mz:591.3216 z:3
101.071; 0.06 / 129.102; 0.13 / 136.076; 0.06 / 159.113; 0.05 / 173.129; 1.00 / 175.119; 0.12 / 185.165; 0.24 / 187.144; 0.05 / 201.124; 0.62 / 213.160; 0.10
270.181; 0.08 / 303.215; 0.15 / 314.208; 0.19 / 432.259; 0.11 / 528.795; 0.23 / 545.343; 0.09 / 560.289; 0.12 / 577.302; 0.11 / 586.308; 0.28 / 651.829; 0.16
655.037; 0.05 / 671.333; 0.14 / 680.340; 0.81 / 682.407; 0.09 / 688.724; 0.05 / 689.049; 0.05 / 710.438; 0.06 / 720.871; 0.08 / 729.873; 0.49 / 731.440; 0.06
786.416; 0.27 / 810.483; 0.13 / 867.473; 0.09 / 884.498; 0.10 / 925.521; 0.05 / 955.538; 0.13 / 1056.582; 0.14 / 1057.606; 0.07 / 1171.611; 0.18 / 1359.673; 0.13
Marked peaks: 173.129 = a2 | 175.119 = y1 | 185.165 = int VI-CO | 201.124 = b2 | 213.160 = int VI | 270.181 = int IVG | 303.215 = y2 | 314.208 = b3 | 432.259 = y3 | 528.795 = y9++ | 545.343 = y4 | 577.302 = y10-H2O++ | 586.308 = y10++ | 651.829 = y11++ | 671.333 = y12-H2O++ | 680.340 = y12++ | 720.871 = y13-H2O++ | 729.873 = y13++ | 731.440 = y6 | 786.416 = y14++ | 867.473 = y7-NH3 | 884.498 = y7 | 955.538 = y8 | 1056.582 = y9 | 1171.611 = y10 | 1359.673 = y12
Proposed sequence: TVIVGMDTAH[+15.9949]SVLEKR, 99%
Molecular formula: C75H130N22O25S | Precursor mass error: +7.4 ppm | Matched intensity: 86% | Bonds covered: 13 of 15 | Protein: Methyl-coenzyme M reductase subunit alpha (mcrA, Q6LWZ5) | Protein positions: 108-123 | Measured neutral mass: 1770.943 Da | Stretches of unproven order: T1-V2, S11-V12

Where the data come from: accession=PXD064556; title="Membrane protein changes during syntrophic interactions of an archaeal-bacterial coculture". Organisms in this study: Nitratidesulfovibrio vulgaris str. Hildenborough and Methanococcus maripaludis S2. Experimental condition: treatment: monoculture; material: whole cells; medium: CCMA medium, anaerobic, 37 °C; time: stationary phase. Digestion was done with trypsin. The peptide ions were fragmented by HCD; the mass spectrometer was Orbitrap Exploris 480.